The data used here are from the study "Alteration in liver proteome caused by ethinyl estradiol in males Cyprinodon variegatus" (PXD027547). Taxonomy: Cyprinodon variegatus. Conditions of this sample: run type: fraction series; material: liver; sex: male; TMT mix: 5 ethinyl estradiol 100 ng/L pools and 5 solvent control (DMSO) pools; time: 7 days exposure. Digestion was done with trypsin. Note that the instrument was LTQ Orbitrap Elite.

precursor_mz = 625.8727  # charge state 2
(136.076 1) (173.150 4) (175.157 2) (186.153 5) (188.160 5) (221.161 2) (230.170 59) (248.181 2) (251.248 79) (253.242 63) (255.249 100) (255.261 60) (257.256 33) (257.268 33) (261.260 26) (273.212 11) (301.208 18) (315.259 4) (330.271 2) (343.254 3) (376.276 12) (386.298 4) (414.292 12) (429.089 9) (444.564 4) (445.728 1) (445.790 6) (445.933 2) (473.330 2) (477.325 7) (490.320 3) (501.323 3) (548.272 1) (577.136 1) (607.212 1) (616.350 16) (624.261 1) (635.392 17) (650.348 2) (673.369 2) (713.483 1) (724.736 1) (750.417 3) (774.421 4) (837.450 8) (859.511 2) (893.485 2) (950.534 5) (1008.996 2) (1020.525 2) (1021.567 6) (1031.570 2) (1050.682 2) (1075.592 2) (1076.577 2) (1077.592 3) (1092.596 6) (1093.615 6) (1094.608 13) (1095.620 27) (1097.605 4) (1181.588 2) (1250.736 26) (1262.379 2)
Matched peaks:
* 376.28 = y1
* 477.33 = y2
* 635.39 = y4
* 750.42 = y5
* 837.45 = y6
* 950.53 = y7
* 301.21 = b1
* 414.29 = b2
* 501.32 = b3
* 616.35 = b4
* 673.37 = b5
* 774.42 = b6
* 273.21 = a1
* 386.30 = a2
* 473.33 = a3
* 1250.74 = precursor
* 230.17 = tag ion
Peptide: [+229.1629]-ALSDGTTK[+229.1629] 99%
Calculated mass: 1249.7284 Da
Precursor error: +2.0 ppm
Share of listed intensity explained: 28%
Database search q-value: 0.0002
Species: Cyprinodon variegatus
Neutral mass: 1249.731 Da